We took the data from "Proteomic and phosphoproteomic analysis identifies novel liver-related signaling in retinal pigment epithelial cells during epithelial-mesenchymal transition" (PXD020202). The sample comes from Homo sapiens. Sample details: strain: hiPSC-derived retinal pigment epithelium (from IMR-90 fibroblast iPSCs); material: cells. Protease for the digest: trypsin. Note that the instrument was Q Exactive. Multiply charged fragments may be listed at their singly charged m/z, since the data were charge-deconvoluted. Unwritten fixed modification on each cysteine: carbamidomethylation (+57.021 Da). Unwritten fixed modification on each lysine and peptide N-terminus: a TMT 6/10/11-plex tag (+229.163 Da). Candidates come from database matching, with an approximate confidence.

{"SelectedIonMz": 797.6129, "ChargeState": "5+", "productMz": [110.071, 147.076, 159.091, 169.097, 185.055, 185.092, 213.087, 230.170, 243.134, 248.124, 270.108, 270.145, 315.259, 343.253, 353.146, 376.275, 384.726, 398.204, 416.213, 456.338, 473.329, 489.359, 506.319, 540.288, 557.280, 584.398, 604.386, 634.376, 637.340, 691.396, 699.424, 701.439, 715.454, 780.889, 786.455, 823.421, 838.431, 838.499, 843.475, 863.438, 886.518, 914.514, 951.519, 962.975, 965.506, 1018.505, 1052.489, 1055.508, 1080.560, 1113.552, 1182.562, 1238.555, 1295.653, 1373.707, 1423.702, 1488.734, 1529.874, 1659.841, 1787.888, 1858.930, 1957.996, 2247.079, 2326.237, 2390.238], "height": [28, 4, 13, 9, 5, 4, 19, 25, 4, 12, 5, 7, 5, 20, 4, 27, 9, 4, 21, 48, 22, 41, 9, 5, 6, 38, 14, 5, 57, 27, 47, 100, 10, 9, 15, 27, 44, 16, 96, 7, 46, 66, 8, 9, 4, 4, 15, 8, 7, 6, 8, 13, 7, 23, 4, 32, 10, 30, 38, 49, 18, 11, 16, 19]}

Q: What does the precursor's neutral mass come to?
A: 3983.028 Da, the result of (m/z minus 1.00728) times 5.

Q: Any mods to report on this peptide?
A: Yes, it carries deamidation on N23.

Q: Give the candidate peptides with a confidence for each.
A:
  LLQDSGAPDGTLNIIHGQHEAVN(+0.98)FICDHPDIK (confidence 0.90)

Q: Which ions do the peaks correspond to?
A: 701.439 (y4), 843.475 (b6), 914.514 (b7), 456.338 (b2), 699.424 (b4), 886.518 (a7), 489.359 (y2), 584.398 (b3), 1787.888 (y13), 1488.734 (y10), 110.071 (immonium H), 376.275 (y1), 230.170 (cleaved tag), 1373.707 (y9), 343.253 (b1), 213.087 (internal PD), 838.499 (y5), 786.455 (b5), 604.386 (y3), 2247.079 (y17), 962.975 (y14(2+)), 169.097 (internal AP), 1055.508 (y16(2+)), 557.280 (y7(2+)), 1113.552 (y7), 315.259 (a1), 270.108 (internal PDG), 185.092 (internal PD-CO)

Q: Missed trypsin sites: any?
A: None.

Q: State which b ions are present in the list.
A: b1, b2, b3, b4, b5, b6 and b7.

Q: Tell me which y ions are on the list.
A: y1, y2, y3, y4, y5, y7, y9, y10, y13, y14, y16 and y17.

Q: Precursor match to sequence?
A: The calculated m/z is 797.6123, so the error is +0.7 ppm.